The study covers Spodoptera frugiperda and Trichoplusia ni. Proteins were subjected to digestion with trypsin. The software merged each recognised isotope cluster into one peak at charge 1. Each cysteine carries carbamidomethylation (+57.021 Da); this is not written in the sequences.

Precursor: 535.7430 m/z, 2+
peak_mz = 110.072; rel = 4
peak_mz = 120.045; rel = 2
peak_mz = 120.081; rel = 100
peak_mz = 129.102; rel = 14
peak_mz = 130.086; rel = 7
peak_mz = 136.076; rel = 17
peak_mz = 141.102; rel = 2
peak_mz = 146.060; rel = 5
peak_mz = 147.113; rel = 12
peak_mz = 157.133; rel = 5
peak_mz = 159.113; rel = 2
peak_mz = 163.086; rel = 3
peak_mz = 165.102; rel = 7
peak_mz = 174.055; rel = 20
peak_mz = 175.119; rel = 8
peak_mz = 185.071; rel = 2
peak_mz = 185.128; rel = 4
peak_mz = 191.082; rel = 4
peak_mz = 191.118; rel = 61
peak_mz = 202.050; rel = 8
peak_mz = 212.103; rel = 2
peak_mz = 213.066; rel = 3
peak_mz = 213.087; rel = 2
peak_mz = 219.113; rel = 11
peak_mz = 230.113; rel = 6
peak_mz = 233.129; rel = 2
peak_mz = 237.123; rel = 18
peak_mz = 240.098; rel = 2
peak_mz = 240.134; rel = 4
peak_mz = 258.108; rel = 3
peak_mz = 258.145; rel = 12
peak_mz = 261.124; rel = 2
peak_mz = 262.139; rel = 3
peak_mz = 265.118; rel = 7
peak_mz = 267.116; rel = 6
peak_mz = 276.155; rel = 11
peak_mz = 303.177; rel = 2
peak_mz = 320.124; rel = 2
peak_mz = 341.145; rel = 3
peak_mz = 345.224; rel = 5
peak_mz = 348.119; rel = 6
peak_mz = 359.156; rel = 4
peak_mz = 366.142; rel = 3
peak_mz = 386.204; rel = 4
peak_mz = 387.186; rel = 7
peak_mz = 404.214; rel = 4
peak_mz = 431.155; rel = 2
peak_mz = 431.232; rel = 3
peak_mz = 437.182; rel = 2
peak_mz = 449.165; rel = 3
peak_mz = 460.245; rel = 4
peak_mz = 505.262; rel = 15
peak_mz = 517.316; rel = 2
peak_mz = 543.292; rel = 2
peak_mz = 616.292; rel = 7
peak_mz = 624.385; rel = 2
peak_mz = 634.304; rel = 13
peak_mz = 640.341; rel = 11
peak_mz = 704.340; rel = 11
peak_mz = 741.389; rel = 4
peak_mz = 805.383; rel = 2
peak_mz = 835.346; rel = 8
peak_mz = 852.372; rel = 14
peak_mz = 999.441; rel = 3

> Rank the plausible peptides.
AFW(diox)ETQEK 90%

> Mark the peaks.
147.113: y1
276.155: y2
404.214: y3
505.262: y4
634.304: y5
852.372: y6
999.441: y7
219.113: b2
437.182: b3
129.102: y1-18
130.086: y1-17
258.145: y2-18
386.204: y3-18
387.186: y3-17
616.292: y5-18
835.346: y6-17
191.118: a2
212.103: internal TQ-18
230.113: internal TQ
240.098: internal QE-18
258.108: internal QE
320.124: internal W(diox)E-28
341.145: internal ETQ-18
348.119: internal W(diox)E
359.156: internal ETQ
366.142: internal FW(diox)
431.155: internal W(diox)ET-18
449.165: internal W(diox)ET
120.081: imm F